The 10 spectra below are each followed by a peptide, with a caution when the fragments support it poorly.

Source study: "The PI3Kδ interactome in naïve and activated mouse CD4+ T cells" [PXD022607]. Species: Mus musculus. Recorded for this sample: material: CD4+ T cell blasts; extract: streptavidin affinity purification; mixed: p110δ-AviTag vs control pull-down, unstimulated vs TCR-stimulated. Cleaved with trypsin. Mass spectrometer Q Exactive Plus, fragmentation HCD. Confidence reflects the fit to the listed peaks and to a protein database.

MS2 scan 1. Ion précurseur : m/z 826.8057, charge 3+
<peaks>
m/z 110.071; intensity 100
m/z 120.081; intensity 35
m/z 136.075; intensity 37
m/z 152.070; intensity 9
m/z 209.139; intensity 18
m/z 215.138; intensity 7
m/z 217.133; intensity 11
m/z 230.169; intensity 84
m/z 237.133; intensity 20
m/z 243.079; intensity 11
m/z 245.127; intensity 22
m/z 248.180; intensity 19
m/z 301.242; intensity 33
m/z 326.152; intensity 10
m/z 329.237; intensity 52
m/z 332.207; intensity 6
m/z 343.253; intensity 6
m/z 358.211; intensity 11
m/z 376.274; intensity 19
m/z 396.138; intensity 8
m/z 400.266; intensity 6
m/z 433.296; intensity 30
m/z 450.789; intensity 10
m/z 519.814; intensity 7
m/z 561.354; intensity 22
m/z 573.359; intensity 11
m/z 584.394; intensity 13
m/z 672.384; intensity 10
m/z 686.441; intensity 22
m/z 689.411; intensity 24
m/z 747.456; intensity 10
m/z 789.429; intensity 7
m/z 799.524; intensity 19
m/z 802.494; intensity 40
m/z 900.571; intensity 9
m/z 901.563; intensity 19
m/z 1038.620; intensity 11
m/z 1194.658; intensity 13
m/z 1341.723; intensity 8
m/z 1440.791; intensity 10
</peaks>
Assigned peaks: no ion series assigned
Sequences that fit: no reliable match

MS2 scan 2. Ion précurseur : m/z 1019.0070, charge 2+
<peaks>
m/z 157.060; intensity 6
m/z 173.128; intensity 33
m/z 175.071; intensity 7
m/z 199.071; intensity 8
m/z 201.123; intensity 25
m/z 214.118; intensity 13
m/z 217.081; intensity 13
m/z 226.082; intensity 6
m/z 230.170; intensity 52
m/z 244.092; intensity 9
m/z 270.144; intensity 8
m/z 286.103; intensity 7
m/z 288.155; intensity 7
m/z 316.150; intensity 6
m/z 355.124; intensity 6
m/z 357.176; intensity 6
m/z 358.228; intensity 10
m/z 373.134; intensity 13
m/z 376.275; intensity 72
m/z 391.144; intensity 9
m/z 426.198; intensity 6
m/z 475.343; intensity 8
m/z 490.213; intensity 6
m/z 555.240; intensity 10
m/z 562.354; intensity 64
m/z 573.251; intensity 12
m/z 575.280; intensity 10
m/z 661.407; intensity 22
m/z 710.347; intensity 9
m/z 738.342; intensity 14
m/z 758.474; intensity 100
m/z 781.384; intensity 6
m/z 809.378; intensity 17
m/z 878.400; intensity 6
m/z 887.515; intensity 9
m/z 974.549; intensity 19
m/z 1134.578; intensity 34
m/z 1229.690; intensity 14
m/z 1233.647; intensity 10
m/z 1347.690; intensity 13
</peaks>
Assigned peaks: y1 +K[TMT6plex] (376.28), y2 +W (562.35), y4 +PV (758.47), y5 +E (887.52), y6 +S (974.55), y7 +C[Carbamidomethyl] (1134.58), y8 +V (1233.65), y9 +N (1347.69), b2 +TV (201.12), b3 +S (288.16), b3-H2O (270.14), b4-H2O (357.18), b6-H2O (573.25), a2 (173.13), internal SS-H2O (157.06), internal SS (175.07), internal SE-H2O (199.07), internal VN (214.12), internal SE (217.08), internal SEV (316.15), internal SSSE (391.14), cleaved tag (230.17)
Sequences that fit:
  TVSSSEVNVC[Carbamidomethyl]SEPVWK[TMT6plex] - 0.99

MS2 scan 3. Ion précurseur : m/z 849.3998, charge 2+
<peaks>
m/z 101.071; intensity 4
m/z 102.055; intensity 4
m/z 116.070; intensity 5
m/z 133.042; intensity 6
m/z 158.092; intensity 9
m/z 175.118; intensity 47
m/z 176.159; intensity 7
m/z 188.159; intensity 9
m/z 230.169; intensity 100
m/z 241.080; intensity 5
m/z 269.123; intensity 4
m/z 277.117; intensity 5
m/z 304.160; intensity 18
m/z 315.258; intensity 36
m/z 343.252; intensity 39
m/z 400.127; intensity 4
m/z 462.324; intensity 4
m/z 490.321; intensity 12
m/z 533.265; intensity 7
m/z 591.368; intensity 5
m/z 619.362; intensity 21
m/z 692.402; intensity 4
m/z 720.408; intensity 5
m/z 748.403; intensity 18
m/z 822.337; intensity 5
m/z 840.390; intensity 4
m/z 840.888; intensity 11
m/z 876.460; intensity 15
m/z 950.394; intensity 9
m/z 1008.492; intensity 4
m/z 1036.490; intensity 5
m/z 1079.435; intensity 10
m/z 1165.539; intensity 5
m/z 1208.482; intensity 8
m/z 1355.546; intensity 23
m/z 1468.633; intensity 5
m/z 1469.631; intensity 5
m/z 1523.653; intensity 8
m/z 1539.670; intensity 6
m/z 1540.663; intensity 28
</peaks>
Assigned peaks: y1 +R (175.12), y2 +E (304.16), y4 +TQ (533.27), y6 +C[Carbamidomethyl]Q[Deamidated] (822.34), y7 +Q (950.39), y8 +E (1079.44), y9 +E (1208.48), y10 +F (1355.55), b1 +[TMT6plex]-I (343.25), b2 +F (490.32), b3 +E (619.36), b4 +E (748.40), b5 +Q (876.46), b6 +C[Carbamidomethyl] (1036.49), b7 +Q[Deamidated] (1165.54), y1-NH3 (158.09), a1 (315.26), a2 (462.32), a3 (591.37), a4 (720.41), a6 (1008.49), parent-H2O^2+ (840.39), parent-NH3^2+ (840.89), internal FE (277.12), imm. Q (101.07), imm. E (102.06), imm. C(cam) (133.04), cleaved tag (230.17)
Sequences that fit:
  [TMT6plex]-IFEEQC[Carbamidomethyl]Q[Deamidated]TQER - 0.98

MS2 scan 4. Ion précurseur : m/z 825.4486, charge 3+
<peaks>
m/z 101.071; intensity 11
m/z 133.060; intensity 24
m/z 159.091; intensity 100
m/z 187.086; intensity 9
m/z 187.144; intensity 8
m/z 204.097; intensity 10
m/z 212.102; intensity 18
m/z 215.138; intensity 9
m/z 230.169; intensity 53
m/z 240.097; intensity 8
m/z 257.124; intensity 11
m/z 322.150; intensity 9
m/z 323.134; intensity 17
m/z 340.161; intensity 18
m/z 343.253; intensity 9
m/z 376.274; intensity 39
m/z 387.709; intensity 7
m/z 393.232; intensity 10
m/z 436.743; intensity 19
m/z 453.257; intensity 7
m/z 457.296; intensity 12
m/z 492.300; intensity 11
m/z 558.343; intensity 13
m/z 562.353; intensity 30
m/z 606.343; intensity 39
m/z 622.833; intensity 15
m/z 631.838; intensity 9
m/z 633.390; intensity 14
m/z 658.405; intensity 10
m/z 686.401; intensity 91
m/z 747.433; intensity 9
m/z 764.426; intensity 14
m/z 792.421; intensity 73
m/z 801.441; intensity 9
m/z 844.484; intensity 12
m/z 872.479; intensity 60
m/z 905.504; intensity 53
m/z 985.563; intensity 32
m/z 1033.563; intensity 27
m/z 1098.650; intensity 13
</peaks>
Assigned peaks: y1 +K[TMT6plex] (376.27), y2 +W (562.35), y3 +A (633.39), y4 +N (747.43), b1 +[TMT6plex]-I (343.25), b2 +N (457.30), b3 +T (558.34), b4 +Q (686.40), b5 +W (872.48), b6 +L (985.56), b7 +L (1098.65), y5-NH3 (801.44), a4 (658.41), a5 (844.48), internal LT-CO (187.14), internal LT (215.14), internal ANA (257.12), imm. Q (101.07), imm. W (159.09), cleaved tag (230.17)
Sequences that fit:
  [TMT6plex]-INTQWLLTS[Dehydrated]GTTEANAWK[TMT6plex] - 0.30
  [TMT6plex]-INTQWLLTSGT[Dehydrated]TEANAWK[TMT6plex] - 0.20
  [TMT6plex]-INTQWLLT[Dehydrated]SGTTEANAWK[TMT6plex] - 0.20
  [TMT6plex]-INTQWLLTSGTT[Dehydrated]EANAWK[TMT6plex] - 0.20
  something unlisted - 0.10
Localization is not certain.

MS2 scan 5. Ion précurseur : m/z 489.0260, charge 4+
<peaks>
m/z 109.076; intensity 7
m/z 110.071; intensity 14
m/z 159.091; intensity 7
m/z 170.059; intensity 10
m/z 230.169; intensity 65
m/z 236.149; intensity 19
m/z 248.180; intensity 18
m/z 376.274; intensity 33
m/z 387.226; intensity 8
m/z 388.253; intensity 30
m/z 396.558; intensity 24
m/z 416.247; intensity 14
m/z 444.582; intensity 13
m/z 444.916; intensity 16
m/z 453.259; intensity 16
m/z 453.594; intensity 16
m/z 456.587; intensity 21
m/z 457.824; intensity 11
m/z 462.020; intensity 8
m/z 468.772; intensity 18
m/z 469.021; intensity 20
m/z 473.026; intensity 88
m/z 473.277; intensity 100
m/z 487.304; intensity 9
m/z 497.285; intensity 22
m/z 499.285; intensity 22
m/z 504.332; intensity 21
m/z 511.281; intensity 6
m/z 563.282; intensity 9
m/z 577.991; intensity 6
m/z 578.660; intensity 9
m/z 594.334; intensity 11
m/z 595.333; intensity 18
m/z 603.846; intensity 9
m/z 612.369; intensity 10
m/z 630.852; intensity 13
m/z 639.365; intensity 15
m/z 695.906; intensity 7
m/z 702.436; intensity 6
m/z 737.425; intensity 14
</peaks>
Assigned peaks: y1 +K[TMT6plex] (376.27), y2 +Q (504.33), y4 +PT (702.44), y6^2+ +PH[Carbamidomethyl] (497.29), y8^2+ +GR (603.85), y9^2+ +A (639.37), y10^2+ +L (695.91), b1 +[TMT6plex]-W (416.25), b2 +M[Oxidation] (563.28), y2-NH3 (487.30), y8-NH3^2+ (595.33), y9-NH3^2+ (630.85), b2-CH4SO (499.29), b3-CH4SO (612.37), a1 (388.25), parent-CH4SO^4+ (473.03), imm. H (110.07), imm. W (159.09), cleaved tag (230.17), parent-CH4SO^4+ M+1 (473.28)
Sequences that fit:
  [TMT6plex]-WM[Oxidation]LAGRPH[Carbamidomethyl]PTQK[TMT6plex] - 0.70
  something unlisted - 0.30

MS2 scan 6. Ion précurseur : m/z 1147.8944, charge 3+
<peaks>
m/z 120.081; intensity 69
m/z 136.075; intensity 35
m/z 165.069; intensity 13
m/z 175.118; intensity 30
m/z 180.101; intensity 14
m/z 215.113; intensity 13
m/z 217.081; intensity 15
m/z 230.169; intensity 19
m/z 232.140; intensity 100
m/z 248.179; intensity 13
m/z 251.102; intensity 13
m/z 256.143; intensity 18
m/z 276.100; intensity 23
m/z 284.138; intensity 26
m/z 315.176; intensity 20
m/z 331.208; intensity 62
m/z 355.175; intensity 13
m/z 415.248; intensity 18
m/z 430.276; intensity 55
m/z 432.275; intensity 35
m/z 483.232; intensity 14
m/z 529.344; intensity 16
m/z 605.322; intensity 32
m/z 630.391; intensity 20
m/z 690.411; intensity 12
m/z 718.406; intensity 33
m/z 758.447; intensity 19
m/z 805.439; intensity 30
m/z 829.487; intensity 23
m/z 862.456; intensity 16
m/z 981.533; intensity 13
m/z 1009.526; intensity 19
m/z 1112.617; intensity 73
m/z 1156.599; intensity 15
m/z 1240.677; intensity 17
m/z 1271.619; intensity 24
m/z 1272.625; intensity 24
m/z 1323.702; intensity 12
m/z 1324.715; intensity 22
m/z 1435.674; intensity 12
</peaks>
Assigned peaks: y1 +R (175.12), y2 +G (232.14), y3 +V (331.21), y4 +V (430.28), y5 +V (529.34), y6 +T (630.39), y7 +Q (758.45), y8 +A (829.49), y10 +PW (1112.62), y11 +Q (1240.68), b2 +[TMT6plex]-GQ (415.25), b3 +W[Trp->Kynurenin] (605.32), b4 +L (718.41), b5 +S (805.44), b6 +G (862.46), b7 +F (1009.53), b8 +F (1156.60), b9 +D (1271.62), y2-NH3 (215.11), a4 (690.41), a7 (981.53), internal SE (217.08), internal PW-CO (256.14), internal M[Oxidation]Q (276.10), internal PW (284.14), internal PWA (355.18), internal QPWA (483.23), imm. F (120.08), imm. Y (136.08), cleaved tag (230.17), b9 M+1 (1272.63)
Sequences that fit:
  [TMT6plex]-GQW[Trp->Kynurenin]LSGFFDYGSFSEIM[Oxidation]QPWAQTVVVGR - 0.90

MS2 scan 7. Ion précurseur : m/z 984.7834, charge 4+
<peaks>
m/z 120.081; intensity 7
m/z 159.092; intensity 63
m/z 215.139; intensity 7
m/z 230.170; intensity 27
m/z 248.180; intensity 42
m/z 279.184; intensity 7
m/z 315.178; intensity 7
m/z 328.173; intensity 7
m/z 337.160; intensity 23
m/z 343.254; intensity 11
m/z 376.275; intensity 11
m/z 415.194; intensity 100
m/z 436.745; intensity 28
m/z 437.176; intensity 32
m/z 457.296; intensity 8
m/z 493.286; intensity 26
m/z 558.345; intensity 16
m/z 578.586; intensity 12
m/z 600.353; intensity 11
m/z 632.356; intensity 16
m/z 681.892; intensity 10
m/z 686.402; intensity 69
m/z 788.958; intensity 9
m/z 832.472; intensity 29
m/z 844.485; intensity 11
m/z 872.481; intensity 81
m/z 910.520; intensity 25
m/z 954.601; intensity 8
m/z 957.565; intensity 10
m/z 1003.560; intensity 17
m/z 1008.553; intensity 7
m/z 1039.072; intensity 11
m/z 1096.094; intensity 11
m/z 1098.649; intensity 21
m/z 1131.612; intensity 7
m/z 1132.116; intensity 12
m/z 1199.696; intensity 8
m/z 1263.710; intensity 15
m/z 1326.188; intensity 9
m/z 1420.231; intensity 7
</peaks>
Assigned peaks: y1 +K[TMT6plex] (376.28), y12^2+ (910.52), y13^2+ +W (1003.56), y14^2+ +A (1039.07), y15^2+ +N (1096.09), y16^2+ +A (1131.61), b1 +[TMT6plex]-I (343.25), b2 +N (457.30), b3 +T (558.35), b4 +Q (686.40), b5 +W (872.48), b7 +LL (1098.65), b8 +T (1199.70), a5 (844.49), internal LT (215.14), imm. F (120.08), imm. W (159.09), cleaved tag (230.17), y16^2+ M+1 (1132.12)
Sequences that fit:
  [TMT6plex]-INTQWLLTSGTTEANAWK[TMT6plex]S[Formyl]TLVGHDTFTK[TMT6plex] - 0.10
  [TMT6plex]-INTQWLLTSGTTEANAWK[TMT6plex]ST[Formyl]LVGHDTFTK[TMT6plex] - 0.10
  [TMT6plex]-INTQWLLTSGTTEANAWK[TMT6plex]STLVGHDT[Formyl]FTK[TMT6plex] - 0.10
  [TMT6plex]-INTQWLLTSGTTEANAWK[TMT6plex]STLVGHDTFT[Formyl]K[TMT6plex] - 0.10
  something unlisted - 0.60
Localization is not certain.

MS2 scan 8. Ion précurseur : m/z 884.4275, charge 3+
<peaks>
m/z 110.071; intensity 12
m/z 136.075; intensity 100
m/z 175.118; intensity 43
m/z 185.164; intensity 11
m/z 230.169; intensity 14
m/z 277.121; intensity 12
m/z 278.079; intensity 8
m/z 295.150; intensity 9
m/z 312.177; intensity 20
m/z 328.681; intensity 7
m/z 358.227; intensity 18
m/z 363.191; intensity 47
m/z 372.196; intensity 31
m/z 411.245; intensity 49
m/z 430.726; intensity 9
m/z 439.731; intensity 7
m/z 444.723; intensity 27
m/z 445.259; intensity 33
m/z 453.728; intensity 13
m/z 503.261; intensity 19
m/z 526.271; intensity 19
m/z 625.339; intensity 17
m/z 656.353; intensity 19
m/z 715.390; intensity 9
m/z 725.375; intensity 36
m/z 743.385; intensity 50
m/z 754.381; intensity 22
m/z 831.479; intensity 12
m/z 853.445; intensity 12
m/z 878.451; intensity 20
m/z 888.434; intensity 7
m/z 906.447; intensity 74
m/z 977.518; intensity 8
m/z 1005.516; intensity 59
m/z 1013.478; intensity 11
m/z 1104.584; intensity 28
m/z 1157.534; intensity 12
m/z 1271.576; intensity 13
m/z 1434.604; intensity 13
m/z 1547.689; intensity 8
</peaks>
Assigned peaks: no ion series assigned
Sequences that fit: no peptide assigned

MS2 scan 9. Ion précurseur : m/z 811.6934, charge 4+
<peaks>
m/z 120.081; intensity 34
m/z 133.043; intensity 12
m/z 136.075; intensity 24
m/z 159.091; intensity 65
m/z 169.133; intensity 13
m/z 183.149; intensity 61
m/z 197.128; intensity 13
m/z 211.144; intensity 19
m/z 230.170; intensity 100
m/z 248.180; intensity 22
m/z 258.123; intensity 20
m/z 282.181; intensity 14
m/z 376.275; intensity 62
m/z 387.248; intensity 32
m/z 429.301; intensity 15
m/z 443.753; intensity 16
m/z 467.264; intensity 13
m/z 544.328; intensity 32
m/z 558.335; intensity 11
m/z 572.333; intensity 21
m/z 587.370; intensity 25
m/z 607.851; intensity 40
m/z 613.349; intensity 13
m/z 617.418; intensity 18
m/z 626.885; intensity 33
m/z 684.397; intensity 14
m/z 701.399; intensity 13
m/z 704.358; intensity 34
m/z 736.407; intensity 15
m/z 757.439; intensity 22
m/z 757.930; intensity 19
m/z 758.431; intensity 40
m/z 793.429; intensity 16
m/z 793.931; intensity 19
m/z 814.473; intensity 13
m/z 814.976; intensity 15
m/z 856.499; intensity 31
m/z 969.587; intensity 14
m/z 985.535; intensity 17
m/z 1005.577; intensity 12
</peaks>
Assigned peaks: y1 +K[TMT6plex] (376.28), y3 +QL (617.42), y6^2+ +YK[TMT6plex]D (626.89), y7^2+ +D (684.40), y8^2+ +F (757.93), y9^2+ +L (814.47), b2 +K[TMT6plex]A (429.30), b3 +D (544.33), b4 +C[Carbamidomethyl] (704.36), b7 +PIA (985.54), internal PIA (282.18), imm. F (120.08), imm. C(cam) (133.04), imm. Y (136.08), imm. W (159.09), cleaved tag (230.17), y9^2+ M+1 (814.98)
Sequences that fit:
  K[TMT6plex]ADC[Carbamidomethyl]PIAWANLM[Oxidation]LFDYK[TMT6plex]DQLK[TMT6plex] - 0.75
  K[TMT6plex]ADC[Carbamidomethyl]PIAW[Oxidation]ANLMLFDYK[TMT6plex]DQLK[TMT6plex] - 0.20
Localization is not certain.

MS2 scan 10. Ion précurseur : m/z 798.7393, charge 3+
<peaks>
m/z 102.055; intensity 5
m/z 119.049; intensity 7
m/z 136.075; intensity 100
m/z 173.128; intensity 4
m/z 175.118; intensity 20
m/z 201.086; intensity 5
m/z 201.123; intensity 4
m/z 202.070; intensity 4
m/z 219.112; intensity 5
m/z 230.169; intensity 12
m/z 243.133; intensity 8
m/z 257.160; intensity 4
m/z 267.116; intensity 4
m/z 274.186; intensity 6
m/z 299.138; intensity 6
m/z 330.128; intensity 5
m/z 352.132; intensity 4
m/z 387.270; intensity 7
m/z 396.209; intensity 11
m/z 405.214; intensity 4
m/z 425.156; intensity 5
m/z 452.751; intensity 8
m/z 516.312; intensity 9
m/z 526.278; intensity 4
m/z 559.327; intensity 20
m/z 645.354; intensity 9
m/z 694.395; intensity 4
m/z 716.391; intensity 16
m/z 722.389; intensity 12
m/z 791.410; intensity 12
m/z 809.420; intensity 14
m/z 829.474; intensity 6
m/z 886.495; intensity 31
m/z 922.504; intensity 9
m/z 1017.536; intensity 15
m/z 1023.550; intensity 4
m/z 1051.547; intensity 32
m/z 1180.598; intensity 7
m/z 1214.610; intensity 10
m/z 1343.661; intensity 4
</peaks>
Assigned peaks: y1 +R (175.12), y2 +V (274.19), y3 +L (387.27), y4 +E (516.31), y5 +E (645.35), y6 +A (716.39), y7 +L (829.47), y8 +G (886.50), y9 +M (1017.54), y10 +Y (1180.60), y11 +Y (1343.66), b2 +[TMT6plex]-TK[Succinyl] (559.33), b3 +Y (722.39), b4 +S (809.42), b4^2+ (405.21), b5 +L (922.50), b6 +E (1051.55), b6^2+ (526.28), b7 +Y (1214.61), y2-NH3 (257.16), b4-H2O (791.41), b4-H2O^2+ (396.21), b5-H2O^2+ (452.75), a3 (694.40), a6 (1023.55), internal SL-CO (173.13), internal AE (201.09), internal SL (201.12), internal LE (243.13), internal AEE (330.13), internal YMG (352.13), imm. E (102.06), imm. Y (136.08), cleaved tag (230.17)
Sequences that fit:
  [TMT6plex]-TK[Succinyl]YSLEYYMGLAEELVR - 0.90